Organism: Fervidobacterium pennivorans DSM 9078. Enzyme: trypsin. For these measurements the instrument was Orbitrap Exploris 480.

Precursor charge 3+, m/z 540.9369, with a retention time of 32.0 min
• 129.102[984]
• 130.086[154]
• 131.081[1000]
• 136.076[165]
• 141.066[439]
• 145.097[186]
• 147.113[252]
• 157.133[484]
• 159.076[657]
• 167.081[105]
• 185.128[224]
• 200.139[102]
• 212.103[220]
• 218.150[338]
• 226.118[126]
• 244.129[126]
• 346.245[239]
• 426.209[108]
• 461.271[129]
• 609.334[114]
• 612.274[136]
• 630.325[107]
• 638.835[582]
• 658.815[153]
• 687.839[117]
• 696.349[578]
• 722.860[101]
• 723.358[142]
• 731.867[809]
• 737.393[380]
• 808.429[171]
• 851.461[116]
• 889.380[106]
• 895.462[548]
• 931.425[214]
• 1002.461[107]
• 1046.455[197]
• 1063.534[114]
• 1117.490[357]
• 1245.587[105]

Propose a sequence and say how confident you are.
#1 GTADGRPDYNLDKAK | confident

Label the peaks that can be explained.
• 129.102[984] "y1-H2O"
• 130.086[154] "y1-NH3"
• 131.081[1000] "a2"
• 136.076[165] "Y immonium"
• 141.066[439] "b2-H2O"
• 145.097[186] "?"
• 147.113[252] "y1"
• 157.133[484] "?"
• 159.076[657] "b2"
• 167.081[105] "?"
• 185.128[224] "?"
• 200.139[102] "y2-H2O"
• 212.103[220] "b3-H2O"
• 218.150[338] "y2"
• 226.118[126] "?"
• 244.129[126] "int DK"
• 346.245[239] "y3"
• 426.209[108] "int DGRP"
• 461.271[129] "y4"
• 609.334[114] "?"
• 612.274[136] "?"
• 630.325[107] "y11-NH3++"
• 638.835[582] "y11++"
• 658.815[153] "?"
• 687.839[117] "y12-NH3++"
• 696.349[578] "y12++"
• 722.860[101] "y13-H2O++"
• 723.358[142] "y13-NH3++"
• 731.867[809] "y13++"
• 737.393[380] "?"
• 808.429[171] "?"
• 851.461[116] "y7"
• 889.380[106] "?"
• 895.462[548] "?"
• 931.425[214] "?"
• 1002.461[107] "?"
• 1046.455[197] "?"
• 1063.534[114] "y9"
• 1117.490[357] "?"
• 1245.587[105] "?"

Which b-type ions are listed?
b2.

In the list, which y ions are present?
y1, y2, y3, y4, y7, y9, y11, y12 and y13.

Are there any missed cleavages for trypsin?
1, after K13.

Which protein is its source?
ABC-type dipeptide transport system, periplasmic component (Ferpe_0409, H9UAK6), residues 353 to 367.